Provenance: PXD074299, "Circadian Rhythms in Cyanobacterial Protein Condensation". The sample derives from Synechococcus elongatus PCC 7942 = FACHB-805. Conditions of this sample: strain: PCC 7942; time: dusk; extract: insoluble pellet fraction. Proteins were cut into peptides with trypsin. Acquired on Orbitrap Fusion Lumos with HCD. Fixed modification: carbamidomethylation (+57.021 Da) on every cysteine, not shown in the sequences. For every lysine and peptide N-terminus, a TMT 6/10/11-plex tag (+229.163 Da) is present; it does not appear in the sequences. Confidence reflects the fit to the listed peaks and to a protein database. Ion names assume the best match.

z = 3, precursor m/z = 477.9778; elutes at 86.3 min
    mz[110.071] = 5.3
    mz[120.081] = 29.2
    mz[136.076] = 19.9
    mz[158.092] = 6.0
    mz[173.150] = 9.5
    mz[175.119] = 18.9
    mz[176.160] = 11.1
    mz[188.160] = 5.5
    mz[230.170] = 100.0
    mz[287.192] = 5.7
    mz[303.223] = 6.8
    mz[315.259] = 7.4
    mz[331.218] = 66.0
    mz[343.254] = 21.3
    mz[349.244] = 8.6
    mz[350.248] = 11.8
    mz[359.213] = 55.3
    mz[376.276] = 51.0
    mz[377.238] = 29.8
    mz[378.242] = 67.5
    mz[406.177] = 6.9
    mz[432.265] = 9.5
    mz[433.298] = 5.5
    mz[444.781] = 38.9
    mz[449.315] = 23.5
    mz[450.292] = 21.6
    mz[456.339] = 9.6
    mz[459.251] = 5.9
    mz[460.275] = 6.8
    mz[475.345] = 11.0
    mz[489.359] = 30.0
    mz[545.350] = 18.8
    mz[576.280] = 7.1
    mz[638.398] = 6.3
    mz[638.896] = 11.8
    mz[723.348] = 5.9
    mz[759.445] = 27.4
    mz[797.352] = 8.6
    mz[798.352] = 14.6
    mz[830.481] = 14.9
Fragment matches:
cleaved tag: 230.170
a1: 303.223
b1: 331.218
y1: 376.276
b2: 432.265
y2: 489.359
b3: 545.350
b5: 759.445
b6: 830.481
Peptide matches:
1. TTLVDALLK: 0.99
Monoisotopic mass: 1430.9114 Da; Error: +0.1 ppm; Explained intensity: 40%; Backbone bonds with an ion: 7 of 8; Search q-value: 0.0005; Order taken from the database: V4-D5